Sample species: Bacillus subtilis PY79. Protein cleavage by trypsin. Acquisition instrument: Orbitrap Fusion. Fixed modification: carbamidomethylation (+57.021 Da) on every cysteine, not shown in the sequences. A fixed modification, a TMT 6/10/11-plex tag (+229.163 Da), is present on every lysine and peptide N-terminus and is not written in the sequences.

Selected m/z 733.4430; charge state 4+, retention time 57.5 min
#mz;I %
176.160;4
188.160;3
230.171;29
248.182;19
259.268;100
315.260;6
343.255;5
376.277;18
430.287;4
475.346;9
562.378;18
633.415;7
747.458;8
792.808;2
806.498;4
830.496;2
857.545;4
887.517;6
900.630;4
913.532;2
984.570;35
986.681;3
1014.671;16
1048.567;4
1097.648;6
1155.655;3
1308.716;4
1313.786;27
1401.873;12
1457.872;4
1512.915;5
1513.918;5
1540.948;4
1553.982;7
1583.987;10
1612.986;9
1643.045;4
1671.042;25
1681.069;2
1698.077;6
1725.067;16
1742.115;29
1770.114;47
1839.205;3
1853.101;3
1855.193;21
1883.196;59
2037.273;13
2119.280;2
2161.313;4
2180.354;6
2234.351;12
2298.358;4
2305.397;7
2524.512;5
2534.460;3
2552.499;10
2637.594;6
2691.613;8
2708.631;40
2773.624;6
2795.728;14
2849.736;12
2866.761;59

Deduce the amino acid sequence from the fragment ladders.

The precursor ion (m/z 733.4430, charge 4+) has a neutral mass of 2929.743 Da.

y series, read from the C-terminus, beginning at water plus a proton (19.018):
y1 376.277: +357.259 = K(+229.16)
y2 475.346: +99.069 = V
y3 562.378: +87.032 = S
y4 633.415: +71.037 = A
y5 747.458: +114.043 = N
y(n) 1048.567: +301.109 = a gap, perhaps D + W
Whole peptide (MH+) minus the last y ion: 1882.18 = a gap, not read here

b ladder as read from the N-terminus, with a proton (1.007) as the base:
b1 343.255: +342.248 = L/I with the terminal +229.16
b2 430.287: +87.032 = S
b4 900.630: +470.343 = a gap, perhaps K(+229.16) + L/I
b5 1014.671: +114.041 = N
b(n) 1313.786: +299.115 = a gap, not read here
b(n) 1671.042: +357.256 = K(+229.16)
b(n) 1770.114: +99.072 = V
b(n) 1883.196: +113.082 = L/I
b(n) 2037.273: +154.077 = a gap, perhaps G + P
b(n) 2298.358: +261.085 = a gap, perhaps C(+57.02) + T, or M(+15.99) + N

Across the two ladders, b 2037.273 to the complement of y 747.458: 147.03 = M(+15.99)

Putting the steps together: LS[470.343]N[299.115]KVL[154.077]M[Oxidation]NASVK. This is not a full sequence. L is written for L/I.

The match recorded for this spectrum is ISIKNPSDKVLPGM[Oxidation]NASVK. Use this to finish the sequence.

The gap of 470.343 is IK[TMT6plex], calculated 470.342.
The gap of 299.115 is PSD, calculated 299.112.
The gap of 154.077 is PG, calculated 154.074.
The peptide's calculated mass is 2929.745 Da.

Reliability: very high
Ions assigned: 230.171 [intact tag], 315.260 [a1], 343.255 [b1], 376.277 [y1], 430.287 [b2], 475.346 [y2], 562.378 [y3], 633.415 [y4], 747.458 [y5], 830.496 [y6-64], 887.517 [y7-64], 900.630 [b4], 984.570 [y8-64], 986.681 [a5], 1014.671 [b5], 1048.567 [y8], 1097.648 [y9-64], 1313.786 [b8], 1553.982 [y11-64], 1643.045 [a9], 1671.042 [b9], 1742.115 [a10], 1770.114 [b10], 1853.101 [y14-64], 1855.193 [a11], 1883.196 [b11], 2037.273 [b13], 2234.351 [b15-64], 2298.358 [b15], 2305.397 [b16-64], 2524.512 [y18-64]